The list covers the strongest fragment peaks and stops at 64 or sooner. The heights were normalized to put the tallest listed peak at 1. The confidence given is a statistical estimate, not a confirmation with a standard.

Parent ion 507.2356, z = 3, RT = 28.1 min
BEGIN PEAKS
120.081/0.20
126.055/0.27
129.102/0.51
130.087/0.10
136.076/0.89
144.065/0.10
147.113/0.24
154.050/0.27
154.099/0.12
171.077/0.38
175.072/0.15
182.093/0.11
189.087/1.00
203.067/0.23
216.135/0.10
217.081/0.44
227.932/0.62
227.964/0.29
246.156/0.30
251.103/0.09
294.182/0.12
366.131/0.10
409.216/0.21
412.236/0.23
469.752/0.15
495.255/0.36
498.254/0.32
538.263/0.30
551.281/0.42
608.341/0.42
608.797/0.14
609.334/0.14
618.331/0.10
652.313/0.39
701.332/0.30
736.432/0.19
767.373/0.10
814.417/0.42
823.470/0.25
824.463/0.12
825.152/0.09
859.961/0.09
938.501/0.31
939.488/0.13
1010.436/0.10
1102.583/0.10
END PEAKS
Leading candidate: SESDYDSKLSNFK
P(correct): 99%
Alternative assignments: none close
Error: +0.8 ppm | Matched intensity: 58% | Cleavages seen: 10 of 12 | Protein: Protein disulfide-isomerase (P4HB, G5BJ77) | Measured neutral mass: 1518.685 Da | Residues the ladder does not order: S1-E2, S10-N11
Ion assignments:
BEGIN PEAKS
120.081/0.20 immonium F
126.055/0.27 ?
129.102/0.51 y1-18
130.087/0.10 y1-17
136.076/0.89 immonium Y
144.065/0.10 ?
147.113/0.24 y1
154.050/0.27 ?
154.099/0.12 ?
171.077/0.38 ?
175.072/0.15 internal-SD-28
182.093/0.11 ?
189.087/1.00 a2
203.067/0.23 internal-SD
216.135/0.10 internal-SK
217.081/0.44 b2
227.932/0.62 ?
227.964/0.29 ?
246.156/0.30 ?
251.103/0.09 ?
294.182/0.12 y2
366.131/0.10 internal-SDY
409.216/0.21 ?
412.236/0.23 y7^2
469.752/0.15 y8^2
495.255/0.36 y4
498.254/0.32 ?
538.263/0.30 ?
551.281/0.42 y9^2
608.341/0.42 y5
608.797/0.14 y10^2
609.334/0.14 ?
618.331/0.10 ?
652.313/0.39 y11^2
701.332/0.30 ?
736.432/0.19 y6
767.373/0.10 ?
814.417/0.42 ?
823.470/0.25 y7
824.463/0.12 ?
825.152/0.09 ?
859.961/0.09 ?
938.501/0.31 y8
939.488/0.13 ?
1010.436/0.10 ?
1102.583/0.10 ?
END PEAKS

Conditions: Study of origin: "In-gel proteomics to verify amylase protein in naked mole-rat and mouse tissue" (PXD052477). The study's record names Mus musculus and Heterocephalus glaber. The protein sample was treated with trypsin for digestion. Instrument used: Orbitrap Exploris 480. Fragmentation used: HCD.